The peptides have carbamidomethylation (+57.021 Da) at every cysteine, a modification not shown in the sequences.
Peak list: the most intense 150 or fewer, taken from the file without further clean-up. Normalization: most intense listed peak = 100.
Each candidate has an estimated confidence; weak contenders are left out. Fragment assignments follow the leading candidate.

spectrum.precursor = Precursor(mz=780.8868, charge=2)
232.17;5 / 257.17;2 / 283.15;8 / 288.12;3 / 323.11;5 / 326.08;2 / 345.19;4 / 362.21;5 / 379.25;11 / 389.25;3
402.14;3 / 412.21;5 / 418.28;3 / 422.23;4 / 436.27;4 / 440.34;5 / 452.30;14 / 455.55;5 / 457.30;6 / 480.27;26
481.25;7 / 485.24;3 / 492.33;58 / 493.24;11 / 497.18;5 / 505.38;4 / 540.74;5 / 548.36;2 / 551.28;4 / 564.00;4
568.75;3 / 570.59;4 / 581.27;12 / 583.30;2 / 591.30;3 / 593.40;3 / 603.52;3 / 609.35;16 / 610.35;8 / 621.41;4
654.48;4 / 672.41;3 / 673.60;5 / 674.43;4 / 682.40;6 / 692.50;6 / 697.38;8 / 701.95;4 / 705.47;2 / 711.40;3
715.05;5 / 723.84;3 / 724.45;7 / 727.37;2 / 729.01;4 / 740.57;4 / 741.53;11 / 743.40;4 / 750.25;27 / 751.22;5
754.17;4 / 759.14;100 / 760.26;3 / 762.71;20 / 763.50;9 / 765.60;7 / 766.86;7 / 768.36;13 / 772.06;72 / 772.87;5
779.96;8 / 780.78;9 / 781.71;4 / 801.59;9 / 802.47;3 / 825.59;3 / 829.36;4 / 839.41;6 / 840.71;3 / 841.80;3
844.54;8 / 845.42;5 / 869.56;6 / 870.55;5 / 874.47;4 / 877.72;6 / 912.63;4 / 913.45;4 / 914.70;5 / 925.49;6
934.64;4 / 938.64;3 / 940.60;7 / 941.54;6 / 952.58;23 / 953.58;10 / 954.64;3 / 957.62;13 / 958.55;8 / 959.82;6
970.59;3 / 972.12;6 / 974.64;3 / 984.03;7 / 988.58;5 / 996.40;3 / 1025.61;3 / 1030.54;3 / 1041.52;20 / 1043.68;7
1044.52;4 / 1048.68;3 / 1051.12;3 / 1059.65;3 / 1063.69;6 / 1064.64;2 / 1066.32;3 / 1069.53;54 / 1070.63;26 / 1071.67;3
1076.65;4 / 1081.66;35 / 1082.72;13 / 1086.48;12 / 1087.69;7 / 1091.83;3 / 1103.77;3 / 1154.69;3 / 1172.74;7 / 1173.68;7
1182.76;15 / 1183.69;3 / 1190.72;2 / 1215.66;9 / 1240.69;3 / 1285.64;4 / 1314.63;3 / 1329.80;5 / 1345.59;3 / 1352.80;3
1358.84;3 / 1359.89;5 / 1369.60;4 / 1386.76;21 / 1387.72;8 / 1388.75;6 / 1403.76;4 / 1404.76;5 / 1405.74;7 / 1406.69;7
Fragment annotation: 232.17 is y2 +GR; 379.25 is y3 +F; 492.33 is y4 +L; 621.41 is y5 +E; 692.50 is y6 +A; 839.41 is y7 +F; 952.58 is y8 +L; 1081.66 is y9 +E; 480.27 is b5; 609.35 is b6 +E; 1069.53 is b10; 1182.76 is b11 +L; 1386.76 is b13 +FG; 362.21 is y3-NH3; 1215.66 is y10-NH3; 591.30 is b6-H2O; 452.30 is a5; 581.27 is a6; 1041.52 is a10; 772.06 is prec-H2O^2; 481.25 is b5 13C; 493.24 is y4 13C; 610.35 is b6 13C; 953.58 is y8 13C; 1070.63 is b10 13C; 1082.72 is y9 13C; 1183.69 is b11 13C; 1387.72 is b13 13C
ID: GGTIEELFAELFGR plus a sodium ion in place of a proton (+21.982 Da), site not determined (confidence 90%)
Protein match: pyruvate dehydrogenase (acetyl-transferring) (Tb10.389.0890, Q388X3)
Protein positions: 114-127

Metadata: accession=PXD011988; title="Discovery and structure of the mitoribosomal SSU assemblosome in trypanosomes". Origin (species): Trypanosoma brucei brucei TREU927. For digestion, trypsin was used. Data were collected on LTQ Orbitrap Elite. Fragments were measured at unit resolution, so match them within 0.5 m/z.